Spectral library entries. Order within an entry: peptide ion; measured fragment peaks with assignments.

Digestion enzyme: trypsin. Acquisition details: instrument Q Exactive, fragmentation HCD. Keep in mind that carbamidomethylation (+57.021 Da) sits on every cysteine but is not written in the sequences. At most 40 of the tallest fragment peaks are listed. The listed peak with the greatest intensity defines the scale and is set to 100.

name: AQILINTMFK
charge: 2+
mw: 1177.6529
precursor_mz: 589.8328
mass: [84.045, 84.081, 86.097, 89.071, 101.071, 104.053, 120.081, 129.103, 130.087, 136.076, 143.118, 147.113, 155.082, 166.050, 172.108, 183.077, 187.145, 199.181, 200.104, 216.098, 227.176, 235.144, 294.182, 311.172, 313.188, 329.183, 424.257, 425.221, 436.231, 442.267, 526.272, 618.338, 636.347, 640.313, 751.375, 753.398, 774.428, 866.482, 879.436, 979.566]
ab: [8, 7, 55, 38, 7, 3, 6, 7, 4, 5, 5, 8, 4, 12, 4, 37, 7, 8, 100, 5, 7, 4, 12, 4, 16, 5, 4, 6, 4, 4, 6, 6, 6, 12, 8, 19, 12, 20, 5, 15]
assignment: ["immonium Q-NH3", "immonium K-NH3", "immonium L/I", null, "immonium Q", "immonium M", "immonium F", "y1-H2O", "y1-NH3", null, null, "y1", null, null, "a2", "b2-NH3", null, "internal IL-CO", "b2", "internal NT", "internal IL", null, "y2", "internal INT-H2O", "b3", "internal INT", null, "y3", null, "internal LINT", "y4", null, null, "y5", null, "y6", null, "y7", null, "y8"]
Chance of being right: 99%

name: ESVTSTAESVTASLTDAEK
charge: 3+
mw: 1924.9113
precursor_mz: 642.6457
mass: [136.076, 145.098, 147.113, 159.113, 171.077, 173.093, 173.129, 187.108, 199.072, 201.087, 201.124, 217.082, 242.114, 258.146, 270.146, 298.141, 347.194, 369.177, 381.180, 399.189, 462.222, 468.213, 470.229, 563.269, 569.259, 571.269, 640.296, 651.336, 658.305, 676.349, 745.367, 757.443, 763.386, 814.398, 834.423, 874.378, 917.462, 928.438, 935.472, 1034.538]
ab: [13, 15, 17, 16, 14, 22, 13, 15, 21, 12, 17, 14, 11, 11, 14, 17, 23, 14, 14, 43, 20, 11, 11, 47, 15, 11, 25, 11, 14, 30, 10, 18, 100, 11, 58, 23, 11, 24, 98, 12]
assignment: [null, "internal TA-CO", "y1", "internal SV-CO", null, "internal TA", "internal VT-CO", "internal SV", "b2-H2O", "internal AE", "internal VT", "b2", null, "y2-H2O", null, "b3-H2O", "y3", null, null, "b4-H2O", "y4", null, null, "y5", null, null, null, null, "b7-H2O", "y6", null, null, "y7", null, "y8", "b9-H2O", "y9-H2O", null, "y9", "y10"]
Chance of being right: 99%